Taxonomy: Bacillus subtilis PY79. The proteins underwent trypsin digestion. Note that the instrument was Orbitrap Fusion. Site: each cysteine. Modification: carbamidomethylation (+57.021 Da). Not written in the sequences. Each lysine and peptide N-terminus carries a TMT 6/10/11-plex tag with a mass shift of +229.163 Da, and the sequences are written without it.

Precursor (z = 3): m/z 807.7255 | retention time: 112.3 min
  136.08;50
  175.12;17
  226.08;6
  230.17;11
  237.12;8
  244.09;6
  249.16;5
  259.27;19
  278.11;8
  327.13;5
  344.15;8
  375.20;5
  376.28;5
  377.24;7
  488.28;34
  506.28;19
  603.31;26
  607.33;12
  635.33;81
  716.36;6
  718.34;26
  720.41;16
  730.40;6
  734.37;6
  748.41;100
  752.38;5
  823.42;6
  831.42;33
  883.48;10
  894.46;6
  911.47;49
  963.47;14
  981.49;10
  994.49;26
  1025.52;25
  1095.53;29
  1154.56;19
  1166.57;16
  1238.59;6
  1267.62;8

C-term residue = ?
The residue is arginine (R).

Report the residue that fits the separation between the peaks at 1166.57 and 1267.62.
The peaks are 101.05 apart, matching threonine (T) with residue mass 101.05.

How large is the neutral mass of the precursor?
Taking the proton mass 1.00728 off the m/z and then multiplying by 3 gives 2420.155 Da.

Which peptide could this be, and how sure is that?
1. FEELYNETATYIDDLAER 99%

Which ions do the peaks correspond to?
136.08 → Imm-Y
175.12 → y1
226.08 → NE-H2O internal
230.17 → intact tag
244.09 → NE internal
278.11 → YN internal
344.15 → IDD internal
375.20 → y3
377.24 → b1
488.28 → y4
506.28 → b2
603.31 → y5
607.33 → a3
635.33 → b3
718.34 → y6
720.41 → a4
730.40 → b4-H2O
748.41 → b4
831.42 → y7
883.48 → a5
911.47 → b5
994.49 → y8
1025.52 → b6
1095.53 → y9
1154.56 → b7
1166.57 → y10
1238.59 → b8-NH3
1267.62 → y11